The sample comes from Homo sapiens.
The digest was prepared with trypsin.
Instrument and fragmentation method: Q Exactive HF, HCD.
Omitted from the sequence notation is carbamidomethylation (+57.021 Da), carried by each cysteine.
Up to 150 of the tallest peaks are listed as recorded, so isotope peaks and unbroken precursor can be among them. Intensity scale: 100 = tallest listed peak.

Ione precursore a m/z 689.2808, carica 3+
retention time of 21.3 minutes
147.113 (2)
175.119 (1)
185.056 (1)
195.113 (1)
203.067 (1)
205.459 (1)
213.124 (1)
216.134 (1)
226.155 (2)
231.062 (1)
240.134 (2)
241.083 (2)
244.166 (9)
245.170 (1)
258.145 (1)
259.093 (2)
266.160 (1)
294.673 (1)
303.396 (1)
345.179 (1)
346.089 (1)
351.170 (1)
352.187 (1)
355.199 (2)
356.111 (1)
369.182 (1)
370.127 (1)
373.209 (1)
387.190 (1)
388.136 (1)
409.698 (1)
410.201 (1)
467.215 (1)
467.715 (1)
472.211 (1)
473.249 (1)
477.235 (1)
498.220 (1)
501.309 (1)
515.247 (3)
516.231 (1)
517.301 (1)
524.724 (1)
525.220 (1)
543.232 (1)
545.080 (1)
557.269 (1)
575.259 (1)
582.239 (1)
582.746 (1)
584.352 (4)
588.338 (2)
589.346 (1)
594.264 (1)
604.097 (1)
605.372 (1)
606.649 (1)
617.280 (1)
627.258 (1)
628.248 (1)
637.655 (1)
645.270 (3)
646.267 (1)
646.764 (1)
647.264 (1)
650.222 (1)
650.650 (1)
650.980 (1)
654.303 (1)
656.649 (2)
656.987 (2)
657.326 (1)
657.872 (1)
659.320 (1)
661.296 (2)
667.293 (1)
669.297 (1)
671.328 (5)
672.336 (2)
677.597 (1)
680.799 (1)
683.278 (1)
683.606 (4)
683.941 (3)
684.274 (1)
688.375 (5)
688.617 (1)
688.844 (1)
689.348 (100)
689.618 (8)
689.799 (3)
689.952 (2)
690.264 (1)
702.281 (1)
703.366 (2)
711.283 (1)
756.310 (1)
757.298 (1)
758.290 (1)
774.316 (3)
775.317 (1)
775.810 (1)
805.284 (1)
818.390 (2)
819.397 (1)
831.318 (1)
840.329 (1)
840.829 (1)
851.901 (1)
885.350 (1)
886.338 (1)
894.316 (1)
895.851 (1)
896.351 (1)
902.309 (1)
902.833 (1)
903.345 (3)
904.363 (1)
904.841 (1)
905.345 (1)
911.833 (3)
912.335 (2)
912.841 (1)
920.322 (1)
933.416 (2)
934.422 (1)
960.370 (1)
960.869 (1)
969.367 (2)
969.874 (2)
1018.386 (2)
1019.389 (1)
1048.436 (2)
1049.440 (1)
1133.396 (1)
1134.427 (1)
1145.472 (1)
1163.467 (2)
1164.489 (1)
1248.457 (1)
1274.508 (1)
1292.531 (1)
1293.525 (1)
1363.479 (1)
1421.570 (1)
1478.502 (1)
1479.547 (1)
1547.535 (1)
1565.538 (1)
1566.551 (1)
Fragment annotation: 147.113 = y1 +K, 244.166 = y2 +P, 373.209 = y3 +E, 501.309 = y4 +K, 588.338 = y5 +S, 294.673 = y5^2+, 703.366 = y6 +D, 352.187 = y6^2+, 818.390 = y7 +D, 409.698 = y7^2+, 933.416 = y8 +D, 467.215 = y8^2+, 1048.436 = y9 +D, 524.724 = y9^2+, 1163.467 = y10 +D, 582.239 = y10^2+, 1292.531 = y11 +E, 1421.570 = y12 +E, 711.283 = y12^2+, 840.329 = y14^2+ +EE, 904.841 = y15^2+ +E, 969.367 = y16^2+ +E, 258.145 = b2 +KE, 387.190 = b3 +E, 516.231 = b4 +E, 645.270 = b5 +E, 774.316 = b6 +E, 903.345 = b7 +E, 1018.386 = b8 +D, 1133.396 = b9 +D, 1248.457 = b10 +D, 1363.479 = b11 +D, 1478.502 = b12 +D, 1565.538 = b13 +S, 911.833 = b15^2+ +KE, 960.370 = b16^2+ +P, 226.155 = y2-H2O, 355.199 = y3-H2O, 1145.472 = y10-H2O, 1274.508 = y11-H2O, 702.281 = y12-H2O^2+, 831.318 = y14-H2O^2+, 895.851 = y15-H2O^2+, 240.134 = b2-H2O, 369.182 = b3-H2O, 498.220 = b4-H2O, 627.258 = b5-H2O, 628.248 = b5-NH3, 756.310 = b6-H2O, 757.298 = b6-NH3, 885.350 = b7-H2O, 886.338 = b7-NH3, 1547.535 = b13-H2O, 902.833 = b15-H2O^2+, 617.280 = a5, 683.278 = precursor-H2O^3+, 683.606 = precursor-NH3^3+, 185.056 = int(DS-H2O), 203.067 = int(DS), 216.134 = int(SK), 231.062 = int(DD), 241.083 = int(EE-H2O), 259.093 = int(EE), 345.179 = int(SKE), 346.089 = int(DDD), 370.127 = int(EEE-H2O), 388.136 = int(EEE), 245.170 = y2 iso1, 410.201 = y7^2+ iso1, 467.715 = y8^2+ iso1, 582.746 = y10^2+ iso1, 589.346 = y5 iso1, 683.941 = precursor-NH3^3+ iso1, 684.274 = precursor-NH3^3+ iso2, 775.317 = b6 iso1, 819.397 = y7 iso1, 840.829 = y14^2+ iso1, 896.351 = y15-H2O^2+ iso1, 905.345 = y15^2+ iso1, 912.335 = b15^2+ iso1, 912.841 = b15^2+ iso2, 934.422 = y8 iso1, 960.869 = b16^2+ iso1, 969.874 = y16^2+ iso1, 1019.389 = b8 iso1, 1049.440 = y9 iso1, 1293.525 = y11 iso1, 1566.551 = b13 iso1
Peptide: KEEEEEEDDDDDSKEPK
Estimated confidence: 0.99
PTMs: none
Calculated mass: 2064.8131 Da
Matched intensity: 39%
Protein: Chromodomain-helicase-DNA-binding protein 4 (CHD4, Q14839)
Taxon: Homo sapiens